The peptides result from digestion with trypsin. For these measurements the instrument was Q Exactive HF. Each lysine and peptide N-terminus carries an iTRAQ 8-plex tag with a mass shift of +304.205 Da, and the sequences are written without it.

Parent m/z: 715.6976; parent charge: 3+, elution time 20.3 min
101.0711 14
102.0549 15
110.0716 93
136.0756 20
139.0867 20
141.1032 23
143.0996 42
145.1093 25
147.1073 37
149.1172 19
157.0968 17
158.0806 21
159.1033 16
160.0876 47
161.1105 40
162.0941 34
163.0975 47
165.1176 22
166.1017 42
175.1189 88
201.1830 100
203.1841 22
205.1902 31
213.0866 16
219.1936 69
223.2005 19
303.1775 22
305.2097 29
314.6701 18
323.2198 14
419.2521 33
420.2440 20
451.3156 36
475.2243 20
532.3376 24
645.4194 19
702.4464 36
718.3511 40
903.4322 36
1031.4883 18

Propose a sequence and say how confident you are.
NILGHM(+15.99)QQGGAPSPFDR 99%

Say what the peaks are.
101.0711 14 Q immonium
102.0549 15 ?
110.0716 93 H immonium
136.0756 20 ?
139.0867 20 ?
141.1032 23 ?
143.0996 42 ?
145.1093 25 ?
147.1073 37 ?
149.1172 19 ?
157.0968 17 ?
158.0806 21 ?
159.1033 16 ?
160.0876 47 ?
161.1105 40 ?
162.0941 34 ?
163.0975 47 ?
165.1176 22 ?
166.1017 42 ?
175.1189 88 y1
201.1830 100 ?
203.1841 22 ?
205.1902 31 ?
213.0866 16 ?
219.1936 69 ?
223.2005 19 ?
303.1775 22 ?
305.2097 29 intact tag
314.6701 18 ?
323.2198 14 ?
419.2521 33 b1
420.2440 20 ?
451.3156 36 ?
475.2243 20 ?
532.3376 24 b2
645.4194 19 b3
702.4464 36 b4
718.3511 40 y6
903.4322 36 y9
1031.4883 18 y10

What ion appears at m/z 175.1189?
m/z 175.1189: y1, the last residue (R), charge 1+.